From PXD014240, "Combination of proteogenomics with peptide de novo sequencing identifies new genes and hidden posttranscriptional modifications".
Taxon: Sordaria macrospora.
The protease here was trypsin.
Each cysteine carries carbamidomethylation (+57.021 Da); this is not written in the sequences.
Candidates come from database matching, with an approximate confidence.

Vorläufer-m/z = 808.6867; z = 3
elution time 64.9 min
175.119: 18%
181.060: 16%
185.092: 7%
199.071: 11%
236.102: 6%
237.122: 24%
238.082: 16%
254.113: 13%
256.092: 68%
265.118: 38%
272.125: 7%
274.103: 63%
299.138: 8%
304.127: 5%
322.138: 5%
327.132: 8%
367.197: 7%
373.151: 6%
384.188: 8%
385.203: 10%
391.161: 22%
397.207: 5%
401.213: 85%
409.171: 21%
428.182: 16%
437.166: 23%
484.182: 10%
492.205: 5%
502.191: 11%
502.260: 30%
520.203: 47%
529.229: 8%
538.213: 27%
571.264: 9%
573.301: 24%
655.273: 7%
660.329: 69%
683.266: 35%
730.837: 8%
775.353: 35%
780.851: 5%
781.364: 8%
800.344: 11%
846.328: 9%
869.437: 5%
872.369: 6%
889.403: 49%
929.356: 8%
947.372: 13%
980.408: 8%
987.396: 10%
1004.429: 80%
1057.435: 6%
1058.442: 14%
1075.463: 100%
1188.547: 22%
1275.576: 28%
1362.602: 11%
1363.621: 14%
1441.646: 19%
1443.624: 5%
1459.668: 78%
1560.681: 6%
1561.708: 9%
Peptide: (+42.01)-SSGYTYYTPSSLADNDSATPER
Confidence: confident
Mods: acetylation on the N-terminus
Formula: C103H150N26O42
Theoretical neutral mass: 2423.0401 Da
Error: -0.8 ppm
Share of listed intensity explained: 84%
Cleavages seen: 16 of 21
Protein match: C2H2-type domain-containing protein (SMACR_04867, A0A8S8ZWE5)
Position in protein: 2-23
Species: Sordaria macrospora
Neutral mass: 2423.038 Da
Interpreted peaks: 175.119 (y1), 185.092 (internal-PS), 199.071 (b2-H2O), 237.122 (internal-YT-CO), 254.113 (internal-PSS-H2O), 256.092 (b3-H2O), 265.118 (internal-YT), 272.125 (internal-PSS), 274.103 (b3), 299.138 (internal-YY-CO), 304.127 (internal-GYT-H2O), 322.138 (internal-GYT), 327.132 (internal-YY), 384.188 (y3-NH3), 401.213 (y3), 409.171 (a4), 428.182 (internal-YTY), 437.166 (b4), 502.260 (y4), 520.203 (b5-H2O), 529.229 (y10-H2O++), 538.213 (b5), 573.301 (y5), 660.329 (y6), 683.266 (b6-H2O), 775.353 (y7), 846.328 (b7-H2O), 872.369 (y8-NH3), 889.403 (y8), 947.372 (b8-H2O), 987.396 (y9-NH3), 1004.429 (y9), 1058.442 (y10-NH3), 1075.463 (y10), 1188.547 (y11), 1275.576 (y12), 1362.602 (y13), 1441.646 (y14-H2O), 1459.668 (y14)